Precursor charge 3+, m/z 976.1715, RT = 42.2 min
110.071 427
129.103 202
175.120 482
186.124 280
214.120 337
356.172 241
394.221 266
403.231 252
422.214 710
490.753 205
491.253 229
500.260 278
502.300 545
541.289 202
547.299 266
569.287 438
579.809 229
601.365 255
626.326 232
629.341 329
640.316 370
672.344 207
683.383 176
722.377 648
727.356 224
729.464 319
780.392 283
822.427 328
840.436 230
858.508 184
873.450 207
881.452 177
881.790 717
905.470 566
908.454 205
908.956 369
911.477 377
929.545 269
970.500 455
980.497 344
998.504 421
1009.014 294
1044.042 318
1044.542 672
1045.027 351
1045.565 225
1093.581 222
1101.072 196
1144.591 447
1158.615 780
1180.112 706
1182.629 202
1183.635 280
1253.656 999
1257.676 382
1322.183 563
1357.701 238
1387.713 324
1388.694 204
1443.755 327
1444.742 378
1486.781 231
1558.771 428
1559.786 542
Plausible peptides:
1. NVAHFASIASLASVDGEVNDAEKVVLDR, very strong, 99%
Modifications: none
Molecular formula: C126H204N36O44
Intensity explained: 66%
Bonds covered: 22 of 27
Protein: Co-chaperone DjlA N-terminal domain-containing protein (Celly_1748, F0RBF0)
Protein positions: 15-42
Organism: Cellulophaga lytica
Measured neutral mass: 2925.493 Da
Order not fixed by the main ion series: N1-V2, S13-V14, G16-E17, N19-D20, L26-D27
Peak labels:
  110.07 immonium H
  175.12 y_1
  186.12 a_2
  214.12 b_2
  356.17 int(AHF)
  394.22 a_4
  403.23 y_3
  422.21 b_4
  490.75 b_10-H2O++
  491.25 b_10-H2O++ 13C
  502.30 y_4
  541.29 a_5
  547.30 b_11-H2O++
  569.29 b_5
  579.81 y_10++
  601.37 y_5
  626.33 b_13-H2O++
  629.34 y_11++
  640.32 b_6
  722.38 y_13++
  727.36 b_7
  729.46 y_6
  822.43 b_8-H2O
  840.44 b_8
  858.51 y_7
  881.45 y_25+++
  908.45 y_17++
  908.96 y_17++ 13C
  911.48 b_9
  929.55 y_8
  970.50 prec-NH3+++
  980.50 b_10-H2O
  998.50 b_10
  1044.04 y_20++
  1044.54 y_20++ 13C
  1093.58 b_11-H2O
  1158.62 y_10
  1182.63 b_12
  1183.64 b_12 13C
  1257.68 y_11
  1443.76 y_13
  1558.77 y_14
  1559.79 y_14 13C

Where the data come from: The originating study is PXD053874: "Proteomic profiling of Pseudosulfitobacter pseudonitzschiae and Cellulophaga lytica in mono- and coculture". Species in the dataset: Cellulophaga lytica and Pseudosulfitobacter pseudonitzschiae. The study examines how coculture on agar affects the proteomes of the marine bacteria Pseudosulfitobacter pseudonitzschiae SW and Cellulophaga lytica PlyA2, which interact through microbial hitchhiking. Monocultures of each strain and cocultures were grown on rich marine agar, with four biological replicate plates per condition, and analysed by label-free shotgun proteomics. Cells harvested from RMAR agar plates, lysed in SDS/DTT buffer by sonication, digested using protein aggregation capture on microparticles; nano-LC (nLC1000) Orbitrap Exploris 480 data-dependent MS/MS, label-free quantification with MaxQuant. Sample conditions: material: cells from agar colonies; medium: RMAR agar (1.2% agar). The protein sample was treated with trypsin for digestion. Recorded with HCD fragmentation (instrument: Orbitrap Exploris 480).